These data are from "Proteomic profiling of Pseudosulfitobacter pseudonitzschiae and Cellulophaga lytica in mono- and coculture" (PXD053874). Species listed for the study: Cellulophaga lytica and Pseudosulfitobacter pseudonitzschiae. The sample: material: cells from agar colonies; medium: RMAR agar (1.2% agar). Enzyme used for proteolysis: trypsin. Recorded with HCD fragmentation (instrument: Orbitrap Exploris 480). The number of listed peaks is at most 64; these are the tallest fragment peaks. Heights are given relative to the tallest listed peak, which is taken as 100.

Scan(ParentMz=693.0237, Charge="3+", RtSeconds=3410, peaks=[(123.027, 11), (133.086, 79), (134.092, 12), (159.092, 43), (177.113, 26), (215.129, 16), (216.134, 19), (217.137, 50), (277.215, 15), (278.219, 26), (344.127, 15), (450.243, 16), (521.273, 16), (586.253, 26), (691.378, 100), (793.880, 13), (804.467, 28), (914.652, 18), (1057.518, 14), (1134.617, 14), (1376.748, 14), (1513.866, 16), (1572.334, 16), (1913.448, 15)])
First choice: MLPDMIEIGSWIGLAAMTK, 0.90
Molecular formula: C93H153N21O26S3; Precursor mass error: +1.7 ppm; Cleavages seen: 6 of 18; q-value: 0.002; Protein match: UDP-N-acetylglucosamine 1-carboxyvinyltransferase (murA, F0REH6); Taxon: Cellulophaga lytica; Observed mass: 2076.049 Da; Residues whose order the peaks leave open: M1-I6, E7-I8, G9-W11, G13-L14, A16-K19
Marked peaks: y7 691.378, a2 217.137, imm W 159.092, y8 804.467, y4 450.243, y5 521.273, internal PDM 344.127, y11 1134.617, y13 1376.748